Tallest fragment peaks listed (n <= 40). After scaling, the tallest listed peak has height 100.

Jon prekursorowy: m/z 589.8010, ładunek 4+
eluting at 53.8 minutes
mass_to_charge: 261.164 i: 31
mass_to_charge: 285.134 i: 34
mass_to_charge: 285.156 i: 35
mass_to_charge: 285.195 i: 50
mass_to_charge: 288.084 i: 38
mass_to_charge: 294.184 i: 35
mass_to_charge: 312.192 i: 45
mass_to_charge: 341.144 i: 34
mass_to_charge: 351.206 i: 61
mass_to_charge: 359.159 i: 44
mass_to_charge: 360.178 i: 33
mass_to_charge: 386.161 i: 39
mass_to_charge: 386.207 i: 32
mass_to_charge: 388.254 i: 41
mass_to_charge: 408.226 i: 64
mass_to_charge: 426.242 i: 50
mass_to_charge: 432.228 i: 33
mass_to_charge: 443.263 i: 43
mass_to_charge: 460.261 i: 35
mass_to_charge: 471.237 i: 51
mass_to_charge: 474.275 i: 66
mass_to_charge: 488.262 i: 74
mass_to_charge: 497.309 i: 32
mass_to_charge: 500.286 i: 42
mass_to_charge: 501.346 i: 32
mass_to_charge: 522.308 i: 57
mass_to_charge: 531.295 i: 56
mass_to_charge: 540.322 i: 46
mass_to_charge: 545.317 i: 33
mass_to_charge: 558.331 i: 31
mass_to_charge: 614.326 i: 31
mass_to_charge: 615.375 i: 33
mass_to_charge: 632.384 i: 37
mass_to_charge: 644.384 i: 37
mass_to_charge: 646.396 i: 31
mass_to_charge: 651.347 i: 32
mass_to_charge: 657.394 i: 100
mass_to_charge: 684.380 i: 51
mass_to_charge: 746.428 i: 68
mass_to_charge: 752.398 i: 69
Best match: IFVGGVAWETTEESFSKHFGK (fairly high, 90%)
PTMs: none; Elemental formula: C110H158N26O32; Precursor error: +9.0 ppm; Intensity explained: 18%; Bonds covered: 5 of 20; Observed mass: 2355.175 Da
Annotated peaks: 261.16 is b2, 351.21 is y3, 471.24 is y4-17, 474.28 is b5, 488.26 is y4, 644.38 is b7

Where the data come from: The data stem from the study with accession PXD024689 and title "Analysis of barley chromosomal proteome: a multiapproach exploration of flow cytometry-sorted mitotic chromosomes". Species of origin: Hordeum vulgare. Sample details: strain: Morex. Protein digestion was performed with trypsin. Acquisition instrument: maXis.